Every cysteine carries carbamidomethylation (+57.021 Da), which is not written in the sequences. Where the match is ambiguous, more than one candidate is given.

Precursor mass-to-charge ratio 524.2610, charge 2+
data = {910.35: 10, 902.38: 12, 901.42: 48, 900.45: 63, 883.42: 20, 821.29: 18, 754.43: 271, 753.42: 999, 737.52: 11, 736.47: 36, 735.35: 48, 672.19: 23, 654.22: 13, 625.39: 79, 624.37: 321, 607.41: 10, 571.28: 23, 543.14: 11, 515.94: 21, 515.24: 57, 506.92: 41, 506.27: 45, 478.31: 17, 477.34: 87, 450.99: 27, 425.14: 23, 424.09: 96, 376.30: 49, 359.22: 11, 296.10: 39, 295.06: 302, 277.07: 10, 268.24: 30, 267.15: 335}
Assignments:
267.15	a(2)
295.06	b(2)
376.30	y(3)
424.09	b(3)
425.14	b(3) 13C
477.34	y(4)
478.31	y(4) 13C
515.24	precursor-H2O 2+
571.28	b(4)
624.37	y(5)
625.39	y(5) 13C
672.19	b(5)
735.35	y(6)-H2O
753.42	y(6)
754.43	y(6) 13C
900.45	y(7)
901.42	b(7)
902.38	b(7) 13C
Peptide call: FFEFTTQK, 0.99
Mods: none
Chemical formula: C51H70N10O14
Explained intensity: 89%
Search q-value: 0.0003
Residues whose order the peaks leave open: T6-Q7

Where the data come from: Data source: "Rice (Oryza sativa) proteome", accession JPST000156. This one is from Oryza sativa. Sample details: material: undifferentiated cultured cells; extract: tryptic digest. The sample was digested using trypsin. Instrument | LTQ Orbitrap. Fragment tolerance: 0.5 m/z.